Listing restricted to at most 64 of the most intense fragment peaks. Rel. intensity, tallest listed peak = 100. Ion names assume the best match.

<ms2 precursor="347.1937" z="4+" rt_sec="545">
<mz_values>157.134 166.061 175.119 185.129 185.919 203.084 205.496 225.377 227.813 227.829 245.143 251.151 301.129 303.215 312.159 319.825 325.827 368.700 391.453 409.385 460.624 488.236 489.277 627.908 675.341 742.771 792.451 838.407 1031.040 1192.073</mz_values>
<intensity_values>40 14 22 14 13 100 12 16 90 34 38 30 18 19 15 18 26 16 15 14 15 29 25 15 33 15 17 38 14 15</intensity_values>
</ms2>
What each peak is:
175.119,y1
303.215,y2
489.277,y4
245.143,y4++
675.341,y6
838.407,y7
488.236,y8++
325.827,y8+++
185.129,b2
157.134,a2
Proposed sequence: IALLHYADGEKR
Reliability: 99%
Modified residues: none
Molecular formula: C62H100N18O18
Matched intensity: 36%
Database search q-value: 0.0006
Measured neutral mass: 1384.746 Da
Residues whose order the peaks leave open: I1-A2, A7-D8, G9-E10

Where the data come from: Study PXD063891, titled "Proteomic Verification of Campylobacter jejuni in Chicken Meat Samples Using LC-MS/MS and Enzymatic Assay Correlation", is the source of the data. Bacterial colonies isolated from retail chicken meat, screened with a chromogenic hippuricase assay for Campylobacter jejuni, were analysed by shotgun proteomics to verify species identity. Isolates with both positive and negative enzymatic results were included. Recorded for this sample: material: bacterial colonies isolated from retail chicken meat; medium: selective agar, microaerobic, 37 °C; extract: whole-cell lysate, in-gel trypsin digest. Digestion enzyme: trypsin. Measurements were performed with Orbitrap Exploris 240 as the instrument.